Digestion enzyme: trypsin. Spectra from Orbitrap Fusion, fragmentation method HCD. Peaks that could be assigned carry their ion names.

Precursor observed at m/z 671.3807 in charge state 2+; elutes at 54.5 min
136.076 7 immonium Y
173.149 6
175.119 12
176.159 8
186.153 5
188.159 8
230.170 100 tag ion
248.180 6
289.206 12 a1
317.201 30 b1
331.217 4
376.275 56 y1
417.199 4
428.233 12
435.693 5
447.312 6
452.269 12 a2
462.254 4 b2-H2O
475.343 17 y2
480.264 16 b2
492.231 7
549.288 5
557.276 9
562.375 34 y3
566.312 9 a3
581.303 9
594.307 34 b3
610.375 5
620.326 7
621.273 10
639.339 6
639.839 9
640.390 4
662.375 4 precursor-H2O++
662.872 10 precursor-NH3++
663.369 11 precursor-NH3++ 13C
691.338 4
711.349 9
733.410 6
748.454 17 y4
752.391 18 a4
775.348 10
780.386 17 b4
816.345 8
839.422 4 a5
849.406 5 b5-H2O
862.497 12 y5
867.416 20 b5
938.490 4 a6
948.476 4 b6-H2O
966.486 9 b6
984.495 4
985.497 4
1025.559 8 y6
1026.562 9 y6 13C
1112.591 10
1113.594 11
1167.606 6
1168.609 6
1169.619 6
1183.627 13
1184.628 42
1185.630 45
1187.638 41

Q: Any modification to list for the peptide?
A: Yes, as follows: a TMT 6/10/11-plex tag on the N-terminus and a TMT 6/10/11-plex tag on K7.

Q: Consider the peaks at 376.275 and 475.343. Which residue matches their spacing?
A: The gap equals 99.068 and corresponds to valine (V), which has a residue mass of 99.068.

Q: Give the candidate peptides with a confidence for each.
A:
#1 (+229.16)-SYNWSVK(+229.16) (99%)

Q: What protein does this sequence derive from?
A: Large ribosomal subunit protein eL37A (RpL37-1, Q9VXX8), residues 46 to 52.